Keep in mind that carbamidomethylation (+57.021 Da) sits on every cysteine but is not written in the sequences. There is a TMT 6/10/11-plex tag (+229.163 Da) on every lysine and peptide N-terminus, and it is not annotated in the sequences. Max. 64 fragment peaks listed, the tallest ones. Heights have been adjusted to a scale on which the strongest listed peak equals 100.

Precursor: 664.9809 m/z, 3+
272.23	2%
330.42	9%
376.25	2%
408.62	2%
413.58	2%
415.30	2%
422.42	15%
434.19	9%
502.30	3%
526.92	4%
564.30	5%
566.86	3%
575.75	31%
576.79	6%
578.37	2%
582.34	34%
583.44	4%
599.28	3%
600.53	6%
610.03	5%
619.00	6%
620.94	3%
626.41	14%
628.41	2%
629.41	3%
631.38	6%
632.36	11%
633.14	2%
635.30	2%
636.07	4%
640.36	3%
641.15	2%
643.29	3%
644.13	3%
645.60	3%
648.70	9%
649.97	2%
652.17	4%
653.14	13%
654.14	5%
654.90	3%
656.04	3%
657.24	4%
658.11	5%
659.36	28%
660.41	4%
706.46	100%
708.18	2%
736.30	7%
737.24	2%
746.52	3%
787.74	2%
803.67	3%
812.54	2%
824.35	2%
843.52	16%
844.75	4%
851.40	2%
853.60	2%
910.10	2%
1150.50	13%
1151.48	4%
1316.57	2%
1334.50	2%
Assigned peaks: 272.23 = y2, 330.42 = b4^2, 422.42 = b6^2, 434.19 = b2, 526.92 = y10-H3PO4^2, 575.75 = y10^2, 629.41 = b10^2, 631.38 = a4, 632.36 = prec-H3PO4^3, 659.36 = b4, 660.41 = b4 isotope, 736.30 = y6, 737.24 = y6 isotope, 843.52 = b6, 851.40 = y7, 910.10 = b15^2, 1150.50 = y10, 1151.48 = y10 isotope, 1316.57 = y12-H2O, 1334.50 = y12
Candidate peptides:
1. GFPQPSPSDDPSLS[Phospho]PR 0.85
2. GFPQPSPSDDPS[Phospho]LSPR 0.10
The doubt is over which residue is modified.
Calculated monoisotopic mass: 1991.9193 Da | Precursor error: +0.8 ppm | Bond coverage: 7 of 15 | From protein: Protein phosphatase 1 regulatory subunit 14A (Ppp1r14a, Q91VC7) | Location: 123-138 | Neutral mass: 1991.921 Da | Peptide ends: one end was not made by the enzyme

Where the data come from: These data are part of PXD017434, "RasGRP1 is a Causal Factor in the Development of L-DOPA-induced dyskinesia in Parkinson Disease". The sample under study is from Mus musculus. Recorded for this sample: material: striatum; treatment: L-DOPA; extract: phosphopeptide enrichment (Fe-NTA). The protease used was trypsin. Mass spectrometer: Orbitrap Fusion. Fragmentation method: CID. Fragment masses are of low resolution, good to about 0.5 m/z.